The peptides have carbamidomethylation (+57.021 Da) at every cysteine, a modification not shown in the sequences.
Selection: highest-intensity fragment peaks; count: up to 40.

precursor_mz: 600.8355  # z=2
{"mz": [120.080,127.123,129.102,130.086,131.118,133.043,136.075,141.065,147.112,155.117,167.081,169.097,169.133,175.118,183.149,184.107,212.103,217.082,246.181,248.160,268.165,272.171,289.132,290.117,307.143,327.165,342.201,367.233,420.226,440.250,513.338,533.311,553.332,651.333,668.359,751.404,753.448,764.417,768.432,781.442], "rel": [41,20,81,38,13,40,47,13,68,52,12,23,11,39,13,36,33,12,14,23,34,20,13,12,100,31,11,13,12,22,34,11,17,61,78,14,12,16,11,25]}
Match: [Delta:H(2)C(2)]-KGDIIDIICK
Estimated confidence: 0.70
Annotated peaks: 127.12 (a1); 129.10 (y1-H2O); 130.09 (y1-NH3); 133.04 (imm. C(cam)); 147.11 (y1); 155.12 (b1); 268.17 (b5-H2O^2); 289.13 (y2-H2O); 290.12 (y2-NH3); 307.14 (y2); 327.17 (b3); 342.20 (internal DII); 420.23 (y3); 440.25 (b4); 533.31 (y4); 553.33 (b5); 651.33 (b6-NH3); 668.36 (b6); 753.45 (a7); 764.42 (b7-NH3); 781.44 (b7)

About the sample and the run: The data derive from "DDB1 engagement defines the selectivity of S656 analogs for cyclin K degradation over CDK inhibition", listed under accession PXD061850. Organism(s): Homo sapiens. Conditions of this sample: strain: OCI-AML5; material: cells. Digestion enzyme: trypsin. The measurements used Q Exactive HF as the mass spectrometer and HCD for fragmentation.